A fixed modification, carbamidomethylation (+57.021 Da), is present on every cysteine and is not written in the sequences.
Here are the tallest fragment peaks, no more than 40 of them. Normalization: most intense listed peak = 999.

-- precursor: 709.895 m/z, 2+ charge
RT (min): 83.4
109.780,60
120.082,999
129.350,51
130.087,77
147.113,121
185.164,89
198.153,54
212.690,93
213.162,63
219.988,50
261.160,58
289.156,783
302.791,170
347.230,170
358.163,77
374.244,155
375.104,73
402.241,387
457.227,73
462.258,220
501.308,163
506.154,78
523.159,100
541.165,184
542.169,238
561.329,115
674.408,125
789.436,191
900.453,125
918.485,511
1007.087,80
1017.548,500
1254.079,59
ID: [+27.9949]-LFLVEDLVDSLK
Match confidence: probable
Modifications: formylation on the N-terminus
Chemical formula: C66H107N13O21
Calculated mass: 1417.7704 Da
Explained intensity: 76%
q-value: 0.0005
Order not shown by the fragments: L1-F2, S10-L11
Assigned peaks:
109.780,60 ?
120.082,999 immonium F
129.350,51 ?
130.087,77 y(1)-NH3
147.113,121 y(1)
185.164,89 int LV-CO
198.153,54 ?
212.690,93 ?
213.162,63 int LV
219.988,50 ?
261.160,58 a(2)
289.156,783 b(2)
302.791,170 ?
347.230,170 y(3)
358.163,77 int EDL
374.244,155 a(3)
375.104,73 ?
402.241,387 b(3)
457.227,73 ?
462.258,220 y(4)
501.308,163 b(4)
506.154,78 ?
523.159,100 ?
541.165,184 ?
542.169,238 ?
561.329,115 y(5)
674.408,125 y(6)
789.436,191 y(7)
900.453,125 ?
918.485,511 y(8)
1007.087,80 ?
1017.548,500 y(9)
1254.079,59 ?

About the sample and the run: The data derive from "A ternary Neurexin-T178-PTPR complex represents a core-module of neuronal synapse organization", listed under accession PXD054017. The study's record names Mus musculus and Rattus norvegicus. The proteins underwent trypsin digestion. Fragmentation: HCD.